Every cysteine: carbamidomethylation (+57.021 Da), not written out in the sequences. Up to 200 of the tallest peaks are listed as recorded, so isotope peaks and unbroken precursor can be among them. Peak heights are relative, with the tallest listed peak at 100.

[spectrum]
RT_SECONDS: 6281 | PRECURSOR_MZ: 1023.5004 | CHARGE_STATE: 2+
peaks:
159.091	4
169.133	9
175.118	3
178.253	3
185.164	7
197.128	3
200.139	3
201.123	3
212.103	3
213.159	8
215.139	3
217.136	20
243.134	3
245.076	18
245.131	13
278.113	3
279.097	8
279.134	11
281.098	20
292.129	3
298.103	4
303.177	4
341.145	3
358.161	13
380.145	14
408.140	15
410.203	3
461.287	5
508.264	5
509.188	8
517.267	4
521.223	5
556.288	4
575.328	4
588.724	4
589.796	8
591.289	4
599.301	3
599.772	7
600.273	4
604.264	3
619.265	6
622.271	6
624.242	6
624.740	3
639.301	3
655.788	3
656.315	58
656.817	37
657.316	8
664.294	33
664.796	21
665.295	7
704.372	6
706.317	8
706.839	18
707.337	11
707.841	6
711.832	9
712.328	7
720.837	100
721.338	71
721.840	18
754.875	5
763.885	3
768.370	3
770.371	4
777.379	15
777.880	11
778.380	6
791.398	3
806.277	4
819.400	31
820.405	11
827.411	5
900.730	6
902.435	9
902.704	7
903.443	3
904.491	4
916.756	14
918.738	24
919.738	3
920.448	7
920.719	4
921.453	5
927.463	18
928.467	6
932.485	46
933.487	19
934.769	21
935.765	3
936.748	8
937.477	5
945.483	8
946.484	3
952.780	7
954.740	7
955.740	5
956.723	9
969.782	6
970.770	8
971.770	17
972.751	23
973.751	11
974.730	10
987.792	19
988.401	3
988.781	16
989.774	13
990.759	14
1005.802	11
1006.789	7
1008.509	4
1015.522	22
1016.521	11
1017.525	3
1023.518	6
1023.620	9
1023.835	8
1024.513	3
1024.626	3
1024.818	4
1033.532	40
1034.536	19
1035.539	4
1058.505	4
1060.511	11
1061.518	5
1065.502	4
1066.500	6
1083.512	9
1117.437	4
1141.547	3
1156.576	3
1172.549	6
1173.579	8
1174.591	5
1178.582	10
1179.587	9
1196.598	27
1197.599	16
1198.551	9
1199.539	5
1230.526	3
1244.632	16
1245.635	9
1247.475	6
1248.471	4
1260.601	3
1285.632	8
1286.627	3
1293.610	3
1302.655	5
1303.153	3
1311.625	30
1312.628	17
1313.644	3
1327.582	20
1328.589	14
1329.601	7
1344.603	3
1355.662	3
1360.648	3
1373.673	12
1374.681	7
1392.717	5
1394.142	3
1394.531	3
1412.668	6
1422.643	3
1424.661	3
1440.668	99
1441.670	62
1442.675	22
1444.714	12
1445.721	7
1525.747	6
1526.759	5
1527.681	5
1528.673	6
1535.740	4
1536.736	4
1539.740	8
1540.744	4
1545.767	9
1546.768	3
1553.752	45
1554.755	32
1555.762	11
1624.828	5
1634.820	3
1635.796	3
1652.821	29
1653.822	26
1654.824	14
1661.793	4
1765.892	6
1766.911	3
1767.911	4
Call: IPIHNEDITYDELVLMM (confident)
Modified residues: none
Chemical formula: C91H144N20O29S2
Calculated monoisotopic mass: 2044.9850 Da
Error: +0.6 ppm
Explained intensity: 59%
Backbone bonds with an ion: 12 of 16
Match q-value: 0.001
Organism: Homo sapiens
What each peak is:
- 185.164: internal LV-CO
- 197.128: internal IT-H2O
- 213.159: internal LV
- 215.139: internal IT
- 217.136: internal LM-CO
- 243.134: internal EL
- 245.076: internal ED
- 245.131: internal LM
- 279.097: internal YD
- 281.098: y2
- 358.161: internal EDI
- 380.145: internal TYD
- 408.140: internal YDE
- 461.287: b4
- 508.264: b9-H2O++
- 509.188: internal TYDE
- 517.267: b9++
- 521.223: internal YDEL
- 575.328: b5
- 589.796: b10-H2O++
- 591.289: internal PIHNE
- 656.315: b11++
- 656.817: b11++ M+1
- 657.316: b11++ M+2
- 704.372: b6
- 706.317: internal PIHNED
- 711.832: b12-H2O++
- 712.328: b12-H2O++ M+1
- 720.837: b12++
- 721.338: b12++ M+1
- 721.840: b12++ M+2
- 768.370: b13-H2O++
- 777.379: b13++
- 777.880: b13++ M+1
- 778.380: b13++ M+2
- 819.400: b7
- 820.405: b7 M+1
- 904.491: a8
- 932.485: b8
- 933.487: b8 M+1
- 1015.522: b9-H2O
- 1016.521: b9-H2O M+1
- 1017.525: b9-H2O M+2
- 1033.532: b9
- 1034.536: b9 M+1
- 1035.539: b9 M+2
- 1178.582: b10-H2O
- 1179.587: b10-H2O M+1
- 1196.598: b10
- 1197.599: b10 M+1
- 1293.610: b11-H2O
- 1311.625: b11
- 1312.628: b11 M+1
- 1412.668: a12
- 1422.643: b12-H2O
- 1440.668: b12
- 1441.670: b12 M+1
- 1442.675: b12 M+2
- 1525.747: a13
- 1526.759: a13 M+1
- 1535.740: b13-H2O
- 1536.736: b13-H2O M+1
- 1553.752: b13
- 1554.755: b13 M+1
- 1555.762: b13 M+2
- 1624.828: a14
- 1634.820: b14-H2O
- 1635.796: b14-NH3
- 1652.821: b14
- 1653.822: b14 M+1
- 1654.824: b14 M+2
- 1765.892: b15
- 1766.911: b15 M+1
- 1767.911: b15 M+2

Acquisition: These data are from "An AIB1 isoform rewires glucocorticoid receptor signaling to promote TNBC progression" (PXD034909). Species sampled: Homo sapiens. HEK-293T cells transfected with AIB1∆5 cDNA; anti-AIB1 immunoprecipitation, SDS elution, S-Trap Lys-C/trypsin digestion; nanoAcquity C18 150-min gradient, Orbitrap Fusion Lumos DDA with HCD. Recorded for this sample: strain: HEK-293T; material: cells; genotype: transient overexpression of murine AIB1 exon 5 skipped isoform (AIB1∆5); time: 24 h after transfection; treatment: pull-down with anti-AIB1 antibody; extract: AIB1 immunoprecipitate. Proteins were proteolysed with trypsin. The spectra come from Orbitrap Fusion Lumos, and fragmentation was by HCD.